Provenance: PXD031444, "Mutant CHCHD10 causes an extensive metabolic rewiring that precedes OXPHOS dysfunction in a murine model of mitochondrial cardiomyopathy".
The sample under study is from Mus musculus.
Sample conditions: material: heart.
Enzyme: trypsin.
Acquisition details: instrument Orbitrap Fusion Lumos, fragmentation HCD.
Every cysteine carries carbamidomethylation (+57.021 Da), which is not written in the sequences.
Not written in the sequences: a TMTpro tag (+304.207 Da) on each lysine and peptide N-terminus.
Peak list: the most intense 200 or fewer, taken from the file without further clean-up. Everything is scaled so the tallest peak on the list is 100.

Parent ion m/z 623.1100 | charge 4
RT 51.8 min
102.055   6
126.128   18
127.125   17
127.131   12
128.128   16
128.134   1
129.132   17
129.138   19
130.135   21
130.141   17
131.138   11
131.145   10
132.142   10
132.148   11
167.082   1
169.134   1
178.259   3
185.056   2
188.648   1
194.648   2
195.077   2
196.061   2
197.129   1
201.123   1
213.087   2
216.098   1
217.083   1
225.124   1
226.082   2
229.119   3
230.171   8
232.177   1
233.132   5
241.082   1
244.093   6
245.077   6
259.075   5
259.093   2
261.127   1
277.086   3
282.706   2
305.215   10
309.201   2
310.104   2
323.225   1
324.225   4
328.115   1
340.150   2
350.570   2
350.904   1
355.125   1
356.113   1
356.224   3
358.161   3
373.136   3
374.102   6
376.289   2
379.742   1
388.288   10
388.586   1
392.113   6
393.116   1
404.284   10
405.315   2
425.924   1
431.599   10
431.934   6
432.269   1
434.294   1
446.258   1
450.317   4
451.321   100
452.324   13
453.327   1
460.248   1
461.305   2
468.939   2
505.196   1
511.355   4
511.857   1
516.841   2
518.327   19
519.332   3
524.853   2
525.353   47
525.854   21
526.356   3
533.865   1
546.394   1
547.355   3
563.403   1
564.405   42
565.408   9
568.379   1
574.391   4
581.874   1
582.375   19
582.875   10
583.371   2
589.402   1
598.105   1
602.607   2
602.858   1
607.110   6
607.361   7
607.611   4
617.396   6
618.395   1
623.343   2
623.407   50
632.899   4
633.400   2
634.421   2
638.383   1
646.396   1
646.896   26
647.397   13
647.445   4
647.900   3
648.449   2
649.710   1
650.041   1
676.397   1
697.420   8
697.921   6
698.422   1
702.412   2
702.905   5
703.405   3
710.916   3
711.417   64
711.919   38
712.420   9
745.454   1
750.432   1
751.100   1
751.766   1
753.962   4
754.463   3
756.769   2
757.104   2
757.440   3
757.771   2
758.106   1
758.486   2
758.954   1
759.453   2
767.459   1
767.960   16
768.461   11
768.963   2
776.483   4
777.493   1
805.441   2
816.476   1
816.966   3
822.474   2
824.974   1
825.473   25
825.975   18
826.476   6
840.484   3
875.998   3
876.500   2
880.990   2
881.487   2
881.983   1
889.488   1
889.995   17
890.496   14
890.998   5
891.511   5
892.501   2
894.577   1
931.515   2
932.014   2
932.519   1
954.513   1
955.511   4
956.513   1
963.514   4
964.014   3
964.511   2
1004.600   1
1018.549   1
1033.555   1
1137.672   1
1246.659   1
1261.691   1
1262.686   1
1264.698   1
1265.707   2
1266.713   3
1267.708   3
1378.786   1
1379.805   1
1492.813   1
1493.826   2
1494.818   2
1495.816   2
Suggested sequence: VNVKNEEIDEM(ox)IK (prob. 99%)
Matched intensity: 79% | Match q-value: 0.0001 | Protein: Myosin regulatory light chain 2, ventricular/cardiac muscle isoform (Myl2, P51667) | Protein positions: 59-71 | Precursor neutral mass: 2488.411 Da
Fragment ions:
mz,ion
102.06,Imm-E
126.13,reporter
127.13,reporter
127.13,reporter
128.13,reporter
128.13,reporter
129.13,reporter
129.14,reporter
130.14,reporter
130.14,reporter
131.14,reporter
131.15,reporter
132.14,reporter
132.15,reporter
201.12,internal ID-CO
216.10,internal NE-CO
217.08,internal DE-CO
226.08,internal NE-H2O
229.12,internal ID
233.13,internal M(ox)I-CO
241.08,internal EE-H2O
244.09,internal NE
245.08,internal DE
259.08,internal EM(ox)-H2O
259.09,internal EE
261.13,internal M(ox)I
277.09,internal EM(ox)
282.71,y2++
305.22,tag ion
324.23,y3-CH4SO++
340.15,internal EID-H2O
355.13,internal NEE-H2O
356.22,y3++
358.16,internal EID
373.14,internal NEE
374.10,internal DEM(ox)-H2O
376.29,a1
392.11,internal DEM(ox)
393.12,internal DEM(ox) iso1
404.28,b1
434.29,y1-NH3
451.32,y1
452.32,y1 iso1
453.33,y1 iso2
505.20,internal IDEM(ox)
516.84,b4-NH3++
518.33,b2
519.33,b2 iso1
525.35,b4++
525.85,b4++ iso1
526.36,b4++ iso2
546.39,y2-H2O
547.36,internal KN
564.41,y2
565.41,y2 iso1
582.38,b5++
582.88,b5++ iso1
583.37,b5++ iso2
589.40,a3
607.11,p-CH4SO++++
607.36,p-CH4SO++++ iso1
607.61,p-CH4SO++++ iso2
617.40,b3
618.40,b3 iso1
638.38,b6-NH3++
646.90,b6++
647.40,b6++ iso1
647.45,y3-CH4SO
647.90,b6++ iso2
648.45,y3-CH4SO iso1
676.40,internal KNE
702.41,b7-H2O++
702.91,b7-NH3++
703.41,b7-NH3++ iso1
711.42,b7++
711.92,b7++ iso1
712.42,b7++ iso2
758.95,b8-H2O++
759.45,b8-NH3++
767.96,b8++
768.46,b8++ iso1
768.96,b8++ iso2
776.48,y4-CH4SO
777.49,y4-CH4SO iso1
805.44,internal KNEE
816.97,b9-NH3++
822.47,y4-H2O
825.47,b9++
825.98,b9++ iso1
826.48,b9++ iso2
840.48,y4
880.99,b10-H2O++
881.49,b10-NH3++
881.98,b10-NH3++ iso1
890.00,b10++
890.50,b10++ iso1
891.00,b10++ iso2
891.51,y5-CH4SO
954.51,b11-H2O++
955.51,y5
956.51,y5 iso1
963.51,b11++
964.01,b11++ iso1
964.51,b11++ iso2
1004.60,y6-CH4SO
1262.69,y8-CH4SO